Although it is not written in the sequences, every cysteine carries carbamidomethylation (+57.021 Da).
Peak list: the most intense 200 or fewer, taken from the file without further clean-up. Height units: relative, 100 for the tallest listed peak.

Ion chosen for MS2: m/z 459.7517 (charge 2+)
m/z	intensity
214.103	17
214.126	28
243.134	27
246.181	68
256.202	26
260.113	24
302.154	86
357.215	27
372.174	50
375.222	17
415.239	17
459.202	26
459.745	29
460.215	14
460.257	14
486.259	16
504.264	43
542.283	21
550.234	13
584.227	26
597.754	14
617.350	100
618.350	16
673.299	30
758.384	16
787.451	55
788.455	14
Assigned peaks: internal IE 243.134; y2 246.181; b2 302.154; y3-H2O 357.215; internal IEE 372.174; y3 375.222; b3 415.239; y4-H2O 486.259; y4 504.264; internal K(ac)IEE 542.283; y5 617.350; y5 iso1 618.350; y6 787.451; y6 iso1 788.455
Suggested sequence: MK(ac)IEEVK - near certain, 99%
Calculated mass: 917.4892 Da
Share of listed intensity explained: 67%
From protein: RuvB-like 1 (RUVBL1, Q9Y265)
Residues: 1-7
Organism: Homo sapiens
Order not fixed by the main ion series: V6-K7

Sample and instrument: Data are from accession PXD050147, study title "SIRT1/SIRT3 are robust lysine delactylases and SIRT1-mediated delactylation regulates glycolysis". Organism: Homo sapiens. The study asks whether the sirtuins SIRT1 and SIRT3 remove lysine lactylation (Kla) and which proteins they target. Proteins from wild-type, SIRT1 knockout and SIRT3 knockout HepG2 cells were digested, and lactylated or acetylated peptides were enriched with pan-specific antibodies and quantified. HepG2 cell lysates were digested in solution with trypsin. Peptides were enriched with pan anti-Kla or pan anti-Kac antibody beads in NETN buffer, eluted with 0.1% TFA, and analysed label-free on a Q Exactive HF. The sample was digested using trypsin. Mass spectrometer Q Exactive HF, fragmentation HCD.